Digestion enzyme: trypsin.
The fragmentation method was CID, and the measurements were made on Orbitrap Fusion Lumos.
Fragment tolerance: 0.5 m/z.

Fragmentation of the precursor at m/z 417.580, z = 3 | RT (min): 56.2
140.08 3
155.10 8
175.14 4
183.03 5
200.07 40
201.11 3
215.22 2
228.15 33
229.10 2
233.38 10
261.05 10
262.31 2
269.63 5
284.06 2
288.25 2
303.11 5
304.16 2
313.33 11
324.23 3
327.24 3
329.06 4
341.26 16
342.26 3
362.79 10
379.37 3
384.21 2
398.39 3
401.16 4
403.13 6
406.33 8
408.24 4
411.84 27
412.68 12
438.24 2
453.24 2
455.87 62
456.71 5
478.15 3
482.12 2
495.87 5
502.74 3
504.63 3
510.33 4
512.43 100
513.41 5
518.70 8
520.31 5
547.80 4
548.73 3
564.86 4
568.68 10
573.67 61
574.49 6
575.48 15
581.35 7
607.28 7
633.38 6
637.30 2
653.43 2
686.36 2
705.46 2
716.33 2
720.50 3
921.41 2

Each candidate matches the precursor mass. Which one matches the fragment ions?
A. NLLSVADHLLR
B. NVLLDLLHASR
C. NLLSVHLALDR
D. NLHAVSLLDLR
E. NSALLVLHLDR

Answer: A (NLLSVADHLLR). The matched b and y ions number 15 for A, 5 for B, 9 for C, 10 for D and 5 for E.

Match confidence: firm, 99%
Ion assignments:
175.14  y1+
288.25  y2+
401.16  y3+
653.43  y5+
327.24  y5++
362.79  y6++
455.87  y8++
512.43  y9++
568.68  y10++
228.15  b2+
341.26  b3+
324.23  b3-NH3+
200.07  a2+
313.33  a3+
411.84  p-H2O+++